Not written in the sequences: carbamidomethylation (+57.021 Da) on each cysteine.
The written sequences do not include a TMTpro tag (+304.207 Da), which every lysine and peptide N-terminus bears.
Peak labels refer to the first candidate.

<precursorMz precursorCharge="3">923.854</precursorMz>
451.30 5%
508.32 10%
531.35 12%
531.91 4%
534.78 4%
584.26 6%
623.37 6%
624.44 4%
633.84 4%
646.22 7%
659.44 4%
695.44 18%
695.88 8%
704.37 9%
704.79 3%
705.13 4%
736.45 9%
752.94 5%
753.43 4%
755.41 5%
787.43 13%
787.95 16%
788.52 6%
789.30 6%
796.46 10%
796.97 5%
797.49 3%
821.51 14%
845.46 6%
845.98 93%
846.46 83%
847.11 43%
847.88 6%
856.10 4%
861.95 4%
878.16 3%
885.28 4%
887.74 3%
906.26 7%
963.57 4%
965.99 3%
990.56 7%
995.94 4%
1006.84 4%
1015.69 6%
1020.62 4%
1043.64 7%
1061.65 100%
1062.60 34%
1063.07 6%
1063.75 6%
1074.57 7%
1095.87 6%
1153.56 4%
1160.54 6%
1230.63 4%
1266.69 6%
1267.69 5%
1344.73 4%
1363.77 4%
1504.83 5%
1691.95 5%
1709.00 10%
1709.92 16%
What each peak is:
y1+ 451.30
y2+ 508.32
y3+ 623.37
y4+ 736.45
y7+ 1061.65
y7++ 531.35
y13++ 845.98
b10++ 704.37
b13+ 1709.00
y7-H2O+ 1043.64
b10-H2O++ 695.44
b12-H2O++ 796.46
b13-NH3+ 1691.95
y7+ M+1 1062.60
Candidate: TPFSVGWQTVTTVPEVIDGK
Confidence: 0.90
Other contenders: none found
Molecular formula: C115[13C]14H203N25[15N]4O37; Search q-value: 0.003; Order not fixed by the main ion series: T1-W7, Q8-V10, T11-V13, P14-V16

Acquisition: Source organism: Macaca mulatta. Conditions of this sample: run type: fraction series; material: seminal fluid; mixed conditions: pre-THC, moderate THC, heavy THC and post-discontinuation samples plus pooled reference. Digested with trypsin. Data were collected on Orbitrap Fusion. Fragment tolerance: 0.5 m/z.